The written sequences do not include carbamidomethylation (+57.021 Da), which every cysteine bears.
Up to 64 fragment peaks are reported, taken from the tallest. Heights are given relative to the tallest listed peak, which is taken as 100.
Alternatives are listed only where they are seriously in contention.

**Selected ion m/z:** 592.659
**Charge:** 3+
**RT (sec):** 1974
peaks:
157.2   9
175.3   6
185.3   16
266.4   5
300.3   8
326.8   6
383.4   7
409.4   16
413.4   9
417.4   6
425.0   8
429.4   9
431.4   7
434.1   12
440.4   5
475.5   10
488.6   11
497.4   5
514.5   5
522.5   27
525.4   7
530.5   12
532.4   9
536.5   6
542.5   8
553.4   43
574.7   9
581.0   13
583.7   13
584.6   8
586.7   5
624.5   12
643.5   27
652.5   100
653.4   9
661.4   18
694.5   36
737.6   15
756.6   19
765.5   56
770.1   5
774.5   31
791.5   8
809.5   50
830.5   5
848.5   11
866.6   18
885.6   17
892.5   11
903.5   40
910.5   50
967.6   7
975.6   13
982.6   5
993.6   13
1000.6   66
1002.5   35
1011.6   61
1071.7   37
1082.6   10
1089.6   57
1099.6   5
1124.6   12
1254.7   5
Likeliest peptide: DRPAIVITTDTALYAR
Chance of being right: 99%
Modified residues: none
Calculated monoisotopic mass: 1774.9577 Da
Explained intensity: 56%
Backbone bonds with an ion: 11 of 15
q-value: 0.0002
Peak identities:
157.2  y1-H2O
175.3  y1
185.3  b3++
326.8  b6++
383.4  b7++
409.4  y3
425.0  b8-H2O++
434.1  b8++
440.4  b4
475.5  b9-H2O++
497.4  y9-H2O++
522.5  y4
525.4  a5
536.5  b5-NH3
553.4  b5
586.7  precursor-H2O+++
624.5  a6
652.5  b6
653.4  b6 iso1
694.5  y6
737.6  a7
765.5  b7
791.5  y7-H2O
809.5  y7
866.6  b8
892.5  y8-H2O
910.5  y8
967.6  b9
993.6  y9-H2O
1011.6  y9
1082.6  b10
1124.6  y10
1254.7  b12

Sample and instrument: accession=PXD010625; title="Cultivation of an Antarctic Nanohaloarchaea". The study cultivates the Antarctic nanohaloarchaeon Candidatus Nanohaloarchaeum antarcticus and shows it depends on the haloarchaeal host Halorubrum lacusprofundi. Proteomics of an enrichment co-culture rich in the nanohaloarchaeon assessed its metabolic pathways and the very large SPEARE protein. Protein from one culture was separated by gel electrophoresis into molecular-weight slices, and each slice was analysed. Conditions of this sample: run type: fraction series; organism: Candidatus Nanohaloarchaeum antarcticus with Halorubrum lacusprofundi (enrichment co-culture); material: cells (whole cell protein extract); extract: SDS-PAGE gel slice, in-gel trypsin digest; fraction: gel slice 52-95 kDa. Enzymatic digestion was performed using trypsin. Instrument: Orbitrap Fusion Lumos. MS2 resolution: low (0.5 m/z tolerance).